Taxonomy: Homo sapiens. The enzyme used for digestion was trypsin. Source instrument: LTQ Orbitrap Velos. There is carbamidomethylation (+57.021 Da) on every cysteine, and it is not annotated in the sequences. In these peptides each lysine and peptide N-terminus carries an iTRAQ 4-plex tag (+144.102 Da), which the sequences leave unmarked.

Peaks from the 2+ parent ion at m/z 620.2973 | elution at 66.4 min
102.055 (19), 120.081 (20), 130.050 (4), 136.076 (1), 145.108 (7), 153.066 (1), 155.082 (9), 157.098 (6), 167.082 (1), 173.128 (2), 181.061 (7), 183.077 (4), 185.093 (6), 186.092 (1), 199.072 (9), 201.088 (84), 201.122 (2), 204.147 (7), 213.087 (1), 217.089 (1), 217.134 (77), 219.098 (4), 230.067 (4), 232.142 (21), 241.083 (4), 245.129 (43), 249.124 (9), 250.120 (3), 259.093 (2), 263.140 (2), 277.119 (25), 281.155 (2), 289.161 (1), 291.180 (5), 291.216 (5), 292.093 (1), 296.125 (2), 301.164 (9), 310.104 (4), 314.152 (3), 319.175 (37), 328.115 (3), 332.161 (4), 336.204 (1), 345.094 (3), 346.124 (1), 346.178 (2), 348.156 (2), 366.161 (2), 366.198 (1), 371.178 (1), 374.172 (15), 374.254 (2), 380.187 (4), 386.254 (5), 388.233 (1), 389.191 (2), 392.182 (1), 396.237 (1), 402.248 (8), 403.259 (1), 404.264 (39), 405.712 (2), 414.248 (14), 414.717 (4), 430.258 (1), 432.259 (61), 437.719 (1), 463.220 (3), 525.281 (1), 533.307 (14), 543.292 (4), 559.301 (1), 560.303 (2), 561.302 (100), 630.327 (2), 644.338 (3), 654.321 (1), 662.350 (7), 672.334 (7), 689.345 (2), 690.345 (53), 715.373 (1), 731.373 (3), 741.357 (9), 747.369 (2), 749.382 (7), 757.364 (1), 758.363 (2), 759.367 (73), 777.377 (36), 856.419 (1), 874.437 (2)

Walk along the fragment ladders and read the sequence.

Precursor m/z 620.2973 at 2+ works out to 1238.580 Da neutral mass.

b ladder from the N-terminus, baseline proton = 1.007:
b1 232.142: +231.135 = S with the terminal +144.10
b2 319.175: +87.033 = S
b3 432.259: +113.084 = L/I
b4 561.302: +129.043 = E
b5 690.345: +129.043 = E
b6 777.377: +87.032 = S
b7 874.437: +97.060 = P
What remains between the final b ion and the whole peptide (MH+, less water)? 347.14 = a stretch that the mass alone does not identify

From these steps alone: SSLEESP{347.14}. L is written for L/I.

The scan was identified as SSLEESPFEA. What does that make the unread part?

347.14 Da is FEA, whose residues add up to 347.148.
Total: 1238.579 Da calculated, 1238.580 Da from the precursor.

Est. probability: 99%
Assigned peaks: 102.06: imm. E; 120.08: imm. F; 145.11: intact tag; 157.10: int. SP-CO; 167.08: int. SP-H2O; 173.13: int. SL-CO; 185.09: int. SP; 201.09: y2-H2O; 201.12: int. SL; 204.15: a1; 217.13: int. PF-CO; 219.10: y2; 232.14: b1; 241.08: int. EE-H2O; 245.13: int. PF; 249.12: int. FE-CO; 259.09: int. EE; 277.12: int. FE; 291.18: a2; 301.16: b2-H2O; 314.15: int. SPF-H2O; 319.18: b2; 328.12: int. EES-H2O; 332.16: int. SPF; 346.12: int. EES; 348.16: y3-H2O; 374.17: int. PFE; 404.26: a3; 414.25: b3-H2O; 432.26: b3; 463.22: y4; 533.31: a4; 543.29: b4-H2O; 561.30: b4; 662.35: a5; 672.33: b5-H2O; 690.35: b5; 749.38: a6; 759.37: b6-H2O; 777.38: b6; 856.42: b7-H2O; 874.44: b7